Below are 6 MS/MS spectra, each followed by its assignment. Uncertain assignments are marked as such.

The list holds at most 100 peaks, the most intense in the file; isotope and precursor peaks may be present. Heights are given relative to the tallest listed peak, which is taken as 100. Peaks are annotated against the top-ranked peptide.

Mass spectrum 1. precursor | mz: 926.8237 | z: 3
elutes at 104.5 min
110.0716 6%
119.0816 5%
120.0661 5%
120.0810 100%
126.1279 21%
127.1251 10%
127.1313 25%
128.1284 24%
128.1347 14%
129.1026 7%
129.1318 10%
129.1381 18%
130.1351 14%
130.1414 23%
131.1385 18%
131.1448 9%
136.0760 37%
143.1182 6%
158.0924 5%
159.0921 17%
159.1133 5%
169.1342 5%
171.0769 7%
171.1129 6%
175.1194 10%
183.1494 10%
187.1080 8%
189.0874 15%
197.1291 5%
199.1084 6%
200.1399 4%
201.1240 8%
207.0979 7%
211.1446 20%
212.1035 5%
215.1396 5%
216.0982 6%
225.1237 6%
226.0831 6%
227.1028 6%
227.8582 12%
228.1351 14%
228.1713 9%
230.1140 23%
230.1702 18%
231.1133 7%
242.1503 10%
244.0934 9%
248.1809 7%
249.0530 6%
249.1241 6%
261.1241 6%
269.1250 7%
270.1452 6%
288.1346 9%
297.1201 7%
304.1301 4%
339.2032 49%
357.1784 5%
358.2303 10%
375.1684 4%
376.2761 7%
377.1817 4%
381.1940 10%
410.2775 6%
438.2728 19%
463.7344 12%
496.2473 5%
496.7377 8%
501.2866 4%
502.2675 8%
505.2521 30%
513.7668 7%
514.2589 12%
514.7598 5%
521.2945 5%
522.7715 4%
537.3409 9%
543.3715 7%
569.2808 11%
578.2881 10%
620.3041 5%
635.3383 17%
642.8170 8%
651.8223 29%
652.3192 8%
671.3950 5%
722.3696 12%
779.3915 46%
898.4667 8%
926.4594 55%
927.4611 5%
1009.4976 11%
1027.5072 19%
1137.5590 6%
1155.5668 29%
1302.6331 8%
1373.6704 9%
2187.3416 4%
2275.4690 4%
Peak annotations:
m/z 120.0661: y1
m/z 120.0810: Imm-F
m/z 126.1279: reporter
m/z 127.1251: reporter
m/z 127.1313: reporter
m/z 128.1284: reporter
m/z 128.1347: reporter
m/z 129.1318: reporter
m/z 129.1381: reporter
m/z 130.1351: reporter
m/z 130.1414: reporter
m/z 131.1385: reporter
m/z 131.1448: reporter
m/z 136.0760: Imm-Y
m/z 189.0874: y2-H2O
m/z 207.0979: y2
m/z 230.1702: tag ion
m/z 339.2032: int. PLQ
m/z 358.2303: b1
m/z 377.1817: int. FTQ
m/z 438.2728: int. PLQV
m/z 502.2675: int. YPLQ
m/z 521.2945: b2
m/z 537.3409: int. PLQVV
m/z 635.3383: b3
m/z 722.3696: b4
m/z 779.3915: b5
m/z 1009.4976: b7-H2O
m/z 1027.5072: b7
m/z 1137.5590: b8-H2O
m/z 1155.5668: b8
m/z 1302.6331: b9
m/z 1373.6704: b10
Rank 1: (+229.16)-QYNSGFTQFAVSSLLYPLQVVST [firm]

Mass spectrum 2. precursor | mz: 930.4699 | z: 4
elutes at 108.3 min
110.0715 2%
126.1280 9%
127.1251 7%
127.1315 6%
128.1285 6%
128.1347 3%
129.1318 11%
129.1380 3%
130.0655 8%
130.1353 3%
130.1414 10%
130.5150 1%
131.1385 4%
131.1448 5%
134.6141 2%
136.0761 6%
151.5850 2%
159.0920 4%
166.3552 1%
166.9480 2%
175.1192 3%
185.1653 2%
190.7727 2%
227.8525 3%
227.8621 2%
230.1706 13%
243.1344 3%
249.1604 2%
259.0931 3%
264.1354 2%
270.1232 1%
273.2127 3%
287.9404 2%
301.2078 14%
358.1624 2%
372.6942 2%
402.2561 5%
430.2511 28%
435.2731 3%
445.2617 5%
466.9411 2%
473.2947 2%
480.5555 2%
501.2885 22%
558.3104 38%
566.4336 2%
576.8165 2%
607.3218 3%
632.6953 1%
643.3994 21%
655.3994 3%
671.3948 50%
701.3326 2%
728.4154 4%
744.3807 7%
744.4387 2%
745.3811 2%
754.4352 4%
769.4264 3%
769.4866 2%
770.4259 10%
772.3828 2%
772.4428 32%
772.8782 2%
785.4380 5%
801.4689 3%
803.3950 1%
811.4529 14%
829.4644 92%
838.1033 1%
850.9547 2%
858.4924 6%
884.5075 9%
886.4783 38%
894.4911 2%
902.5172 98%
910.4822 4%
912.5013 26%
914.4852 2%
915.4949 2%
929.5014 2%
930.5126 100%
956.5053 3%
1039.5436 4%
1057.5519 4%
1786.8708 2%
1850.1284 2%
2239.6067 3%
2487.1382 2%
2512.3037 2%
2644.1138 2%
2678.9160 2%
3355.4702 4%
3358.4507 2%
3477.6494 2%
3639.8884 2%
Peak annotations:
m/z 110.0715: Imm-H
m/z 126.1280: reporter
m/z 127.1251: reporter
m/z 127.1315: reporter
m/z 128.1285: reporter
m/z 128.1347: reporter
m/z 129.1318: reporter
m/z 129.1380: reporter
m/z 130.1353: reporter
m/z 130.1414: reporter
m/z 131.1385: reporter
m/z 131.1448: reporter
m/z 136.0761: Imm-Y
m/z 159.0920: Imm-W
m/z 175.1192: y1
m/z 230.1706: tag ion
m/z 372.6942: y6++
m/z 435.2731: y3
m/z 445.2617: b2
m/z 607.3218: y5
m/z 655.3994: b4
m/z 744.3807: y6
m/z 745.3811: y6 isotope
m/z 770.4259: b5
m/z 914.4852: y8
m/z 915.4949: y8 isotope
m/z 956.5053: b6
m/z 1039.5436: b7-H2O
m/z 1057.5519: b7
m/z 1786.8708: y16
Rank 1: (+229.16)-SQPIDWTIEEVIQYIESNDNSLAVHGDLFR with an M+1 precursor [good]

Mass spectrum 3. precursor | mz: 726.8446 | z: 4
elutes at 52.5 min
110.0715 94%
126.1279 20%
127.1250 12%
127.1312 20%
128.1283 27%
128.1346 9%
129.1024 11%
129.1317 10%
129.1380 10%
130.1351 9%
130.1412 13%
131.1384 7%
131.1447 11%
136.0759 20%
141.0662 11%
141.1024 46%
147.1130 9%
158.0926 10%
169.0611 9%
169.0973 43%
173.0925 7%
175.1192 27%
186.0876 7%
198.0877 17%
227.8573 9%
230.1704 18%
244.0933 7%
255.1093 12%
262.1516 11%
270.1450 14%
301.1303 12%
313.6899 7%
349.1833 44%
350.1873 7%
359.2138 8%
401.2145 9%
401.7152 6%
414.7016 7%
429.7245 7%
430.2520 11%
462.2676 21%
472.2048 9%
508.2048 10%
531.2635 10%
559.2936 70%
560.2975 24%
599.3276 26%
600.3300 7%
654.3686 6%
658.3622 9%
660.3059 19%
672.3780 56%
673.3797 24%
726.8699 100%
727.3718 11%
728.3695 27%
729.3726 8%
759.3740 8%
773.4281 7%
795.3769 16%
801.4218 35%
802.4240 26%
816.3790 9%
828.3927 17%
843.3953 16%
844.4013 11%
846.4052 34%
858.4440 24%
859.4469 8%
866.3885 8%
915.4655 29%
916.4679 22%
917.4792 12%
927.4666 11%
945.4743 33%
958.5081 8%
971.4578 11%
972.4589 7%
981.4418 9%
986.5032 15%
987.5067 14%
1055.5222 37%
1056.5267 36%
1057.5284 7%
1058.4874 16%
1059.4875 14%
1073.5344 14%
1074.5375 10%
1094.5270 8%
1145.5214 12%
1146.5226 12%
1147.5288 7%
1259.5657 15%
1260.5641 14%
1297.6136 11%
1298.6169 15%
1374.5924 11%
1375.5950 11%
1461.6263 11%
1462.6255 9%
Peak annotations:
m/z 110.0715: Imm-H
m/z 126.1279: reporter
m/z 127.1250: reporter
m/z 127.1312: reporter
m/z 128.1283: reporter
m/z 128.1346: reporter
m/z 129.1317: reporter
m/z 129.1380: reporter
m/z 130.1351: reporter
m/z 130.1412: reporter
m/z 131.1384: reporter
m/z 131.1447: reporter
m/z 141.1024: int. PA-CO
m/z 158.0926: y1-NH3
m/z 169.0973: int. PA
m/z 173.0925: int. AT
m/z 175.1192: y1
m/z 186.0876: int. GGA
m/z 230.1704: tag ion
m/z 244.0933: int. QD
m/z 262.1516: y2
m/z 270.1450: int. PAT
m/z 349.1833: y3
m/z 350.1873: y3 isotope
m/z 430.2520: b2
m/z 462.2676: y4
m/z 472.2048: int. PATSD
m/z 559.2936: b3
m/z 560.2975: b3 isotope
m/z 599.3276: y5
m/z 600.3300: y5 isotope
m/z 654.3686: b4-H2O
m/z 672.3780: b4
m/z 673.3797: b4 isotope
m/z 773.4281: a5
m/z 801.4218: b5
m/z 802.4240: b5 isotope
m/z 843.3953: y7
m/z 844.4013: y7 isotope
m/z 858.4440: b6
m/z 859.4469: b6 isotope
m/z 915.4655: b7
m/z 916.4679: b7 isotope
m/z 917.4792: b7 2nd isotope
m/z 958.5081: a8
m/z 971.4578: y8
m/z 972.4589: y8 isotope
m/z 986.5032: b8
m/z 987.5067: b8 isotope
m/z 1055.5222: b9-H2O
m/z 1056.5267: b9-H2O isotope
m/z 1057.5284: b9-H2O 2nd isotope
m/z 1058.4874: y9
m/z 1059.4875: y9 isotope
m/z 1073.5344: b9
m/z 1074.5375: b9 isotope
m/z 1145.5214: y10
m/z 1146.5226: y10 isotope
m/z 1147.5288: y10 2nd isotope
m/z 1259.5657: y11
m/z 1260.5641: y11 isotope
m/z 1374.5924: y12
m/z 1375.5950: y12 isotope
m/z 1461.6263: y13
m/z 1462.6255: y13 isotope
Rank 1: (+229.16)-AEEIEGGASVPATSDNSSQDEHISSR with an M+2 precursor [firm]

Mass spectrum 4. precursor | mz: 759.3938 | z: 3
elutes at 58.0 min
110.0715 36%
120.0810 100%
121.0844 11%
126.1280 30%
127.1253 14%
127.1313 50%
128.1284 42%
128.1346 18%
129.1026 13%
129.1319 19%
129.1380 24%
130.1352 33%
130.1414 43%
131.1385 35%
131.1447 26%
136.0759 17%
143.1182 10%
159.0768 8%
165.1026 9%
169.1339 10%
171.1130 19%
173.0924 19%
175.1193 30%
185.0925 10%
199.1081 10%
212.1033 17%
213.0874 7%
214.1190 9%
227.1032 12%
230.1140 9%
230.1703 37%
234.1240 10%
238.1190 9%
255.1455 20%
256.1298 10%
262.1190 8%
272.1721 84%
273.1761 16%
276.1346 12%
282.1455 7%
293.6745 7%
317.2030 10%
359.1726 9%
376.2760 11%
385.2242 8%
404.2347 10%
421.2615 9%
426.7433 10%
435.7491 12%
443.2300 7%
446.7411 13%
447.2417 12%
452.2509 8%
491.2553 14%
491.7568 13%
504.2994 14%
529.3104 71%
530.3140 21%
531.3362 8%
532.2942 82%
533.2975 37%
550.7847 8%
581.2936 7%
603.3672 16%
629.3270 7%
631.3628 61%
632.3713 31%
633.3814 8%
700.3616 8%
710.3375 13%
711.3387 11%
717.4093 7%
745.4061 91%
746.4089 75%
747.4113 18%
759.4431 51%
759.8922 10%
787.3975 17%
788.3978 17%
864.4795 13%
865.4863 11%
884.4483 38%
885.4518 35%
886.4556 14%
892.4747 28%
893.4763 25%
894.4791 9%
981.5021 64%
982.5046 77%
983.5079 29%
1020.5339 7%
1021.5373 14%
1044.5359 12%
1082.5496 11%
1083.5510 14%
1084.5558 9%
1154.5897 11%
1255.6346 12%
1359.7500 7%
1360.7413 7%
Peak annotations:
m/z 110.0715: Imm-H
m/z 126.1280: reporter
m/z 127.1253: reporter
m/z 127.1313: reporter
m/z 128.1284: reporter
m/z 128.1346: reporter
m/z 129.1319: reporter
m/z 129.1380: reporter
m/z 130.1352: reporter
m/z 130.1414: reporter
m/z 131.1385: reporter
m/z 131.1447: reporter
m/z 175.1193: y1
m/z 230.1703: tag ion
m/z 385.2242: b5++
m/z 426.7433: b6-H2O++
m/z 435.7491: b6++
m/z 529.3104: y5
m/z 530.3140: y5 isotope
m/z 531.3362: b3
m/z 550.7847: b8-H2O++
m/z 1044.5359: y10
Rank 1: (+229.16)-TTVTHTM(+15.99)TLTGEIDPVTGR with an M+1 precursor [tentative]

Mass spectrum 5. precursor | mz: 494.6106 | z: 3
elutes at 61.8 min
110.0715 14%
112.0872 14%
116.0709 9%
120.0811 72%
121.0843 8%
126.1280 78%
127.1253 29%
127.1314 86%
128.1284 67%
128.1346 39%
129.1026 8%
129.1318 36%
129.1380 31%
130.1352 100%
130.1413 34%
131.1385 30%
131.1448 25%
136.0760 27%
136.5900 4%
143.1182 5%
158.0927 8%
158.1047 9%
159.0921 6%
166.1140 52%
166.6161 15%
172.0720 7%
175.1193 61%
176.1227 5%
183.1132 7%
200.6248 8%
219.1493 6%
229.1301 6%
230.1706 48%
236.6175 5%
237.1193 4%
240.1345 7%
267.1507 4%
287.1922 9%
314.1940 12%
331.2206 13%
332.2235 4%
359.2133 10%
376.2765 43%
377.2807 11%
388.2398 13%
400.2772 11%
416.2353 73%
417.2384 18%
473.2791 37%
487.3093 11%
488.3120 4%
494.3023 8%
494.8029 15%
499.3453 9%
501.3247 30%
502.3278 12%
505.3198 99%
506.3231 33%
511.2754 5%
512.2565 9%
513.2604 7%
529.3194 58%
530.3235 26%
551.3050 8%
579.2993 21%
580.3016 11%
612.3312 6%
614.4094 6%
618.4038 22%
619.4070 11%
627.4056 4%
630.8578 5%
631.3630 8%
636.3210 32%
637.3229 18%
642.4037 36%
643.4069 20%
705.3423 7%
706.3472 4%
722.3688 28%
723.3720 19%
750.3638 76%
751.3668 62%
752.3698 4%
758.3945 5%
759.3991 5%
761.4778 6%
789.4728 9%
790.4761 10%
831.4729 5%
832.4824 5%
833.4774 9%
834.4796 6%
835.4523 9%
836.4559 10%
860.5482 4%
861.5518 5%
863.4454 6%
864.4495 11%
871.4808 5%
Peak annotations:
m/z 112.0872: Imm-R-NH3
m/z 120.0811: Imm-F
m/z 121.0843: Imm-F isotope
m/z 126.1280: reporter
m/z 127.1253: reporter
m/z 127.1314: reporter
m/z 128.1284: reporter
m/z 128.1346: reporter
m/z 129.1318: reporter
m/z 129.1380: reporter
m/z 130.1352: reporter
m/z 130.1413: reporter
m/z 131.1385: reporter
m/z 131.1448: reporter
m/z 158.0927: y1-NH3
m/z 166.1140: y2++
m/z 166.6161: y2++ isotope
m/z 175.1193: y1
m/z 176.1227: y1 isotope
m/z 230.1706: tag ion
m/z 314.1940: y2-NH3
m/z 331.2206: y2
m/z 332.2235: y2 isotope
m/z 359.2133: b1
m/z 388.2398: a2
m/z 416.2353: b2
m/z 417.2384: b2 isotope
m/z 501.3247: a3
m/z 502.3278: a3 isotope
m/z 529.3194: b3
m/z 530.3235: b3 isotope
m/z 614.4094: a4
m/z 642.4037: b4
m/z 643.4069: b4 isotope
m/z 761.4778: a5
m/z 789.4728: b5
m/z 790.4761: b5 isotope
Rank 1: (+229.16)-EGILFVM(+15.99)DRR with an M+1 precursor [firm]

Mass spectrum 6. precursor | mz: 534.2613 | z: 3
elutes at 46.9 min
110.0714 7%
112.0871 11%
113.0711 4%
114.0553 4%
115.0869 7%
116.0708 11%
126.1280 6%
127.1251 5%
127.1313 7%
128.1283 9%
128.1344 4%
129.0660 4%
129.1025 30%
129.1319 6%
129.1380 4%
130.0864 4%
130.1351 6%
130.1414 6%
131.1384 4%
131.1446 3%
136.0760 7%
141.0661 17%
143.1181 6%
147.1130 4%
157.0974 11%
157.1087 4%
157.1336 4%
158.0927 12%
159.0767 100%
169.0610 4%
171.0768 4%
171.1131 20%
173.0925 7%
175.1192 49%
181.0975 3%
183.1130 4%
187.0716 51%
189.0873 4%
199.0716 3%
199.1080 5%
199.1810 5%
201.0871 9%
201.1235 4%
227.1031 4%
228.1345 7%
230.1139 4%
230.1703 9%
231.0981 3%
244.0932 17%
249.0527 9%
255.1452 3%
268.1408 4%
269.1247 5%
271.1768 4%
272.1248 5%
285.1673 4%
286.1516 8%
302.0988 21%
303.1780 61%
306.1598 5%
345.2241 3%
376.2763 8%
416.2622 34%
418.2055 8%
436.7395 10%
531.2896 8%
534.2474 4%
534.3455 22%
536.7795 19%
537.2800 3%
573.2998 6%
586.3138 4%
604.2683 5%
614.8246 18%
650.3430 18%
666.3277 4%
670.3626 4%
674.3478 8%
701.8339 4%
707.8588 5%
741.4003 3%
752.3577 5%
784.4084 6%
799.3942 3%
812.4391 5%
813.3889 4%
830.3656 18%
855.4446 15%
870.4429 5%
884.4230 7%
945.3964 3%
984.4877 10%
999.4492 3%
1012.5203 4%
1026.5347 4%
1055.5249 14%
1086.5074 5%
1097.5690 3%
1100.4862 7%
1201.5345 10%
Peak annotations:
m/z 112.0871: Imm-R-NH3
m/z 126.1280: reporter
m/z 127.1251: reporter
m/z 127.1313: reporter
m/z 128.1283: reporter
m/z 128.1344: reporter
m/z 129.0660: int. AG
m/z 129.1025: int. GV-CO
m/z 129.1319: reporter
m/z 129.1380: reporter
m/z 130.1351: reporter
m/z 130.1414: reporter
m/z 131.1384: reporter
m/z 131.1446: reporter
m/z 143.1181: int. VA-CO
m/z 157.0974: int. GV
m/z 157.1087: y1-H2O
m/z 158.0927: y1-NH3
m/z 159.0767: a2
m/z 169.0610: b2-H2O
m/z 171.1131: int. VA
m/z 173.0925: int. AE-CO
m/z 175.1192: y1
m/z 187.0716: b2
m/z 201.0871: int. AE
m/z 228.1345: int. AGV
m/z 244.0932: int. DAG
m/z 271.1768: y2-NH3
m/z 272.1248: int. AEA
m/z 302.0988: b3
m/z 345.2241: y3
m/z 416.2622: y4
m/z 436.7395: y8++
m/z 531.2896: y5
m/z 536.7795: y10++
m/z 537.2800: y10++ isotope
m/z 586.3138: y11++
m/z 614.8246: y12++
m/z 650.3430: y13++
m/z 670.3626: y6-NH3
m/z 707.8588: y14++
m/z 784.4084: y7-NH3
m/z 855.4446: y8-NH3
m/z 984.4877: y9-NH3
m/z 1055.5249: y10-NH3
Rank 1: DADAGVAEANRDAGIR [firm]

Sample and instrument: The sample derives from Drosophila melanogaster. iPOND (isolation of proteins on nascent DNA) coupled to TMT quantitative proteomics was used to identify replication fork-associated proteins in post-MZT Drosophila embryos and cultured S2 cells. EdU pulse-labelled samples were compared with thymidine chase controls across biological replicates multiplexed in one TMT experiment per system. Sample details: extract: iPOND streptavidin pull-down of EdU-labelled nascent chromatin; multiplexed conditions: EdU pulse and thymidine chase replicates. The proteins underwent trypsin digestion. The technique used to fragment the peptides was HCD.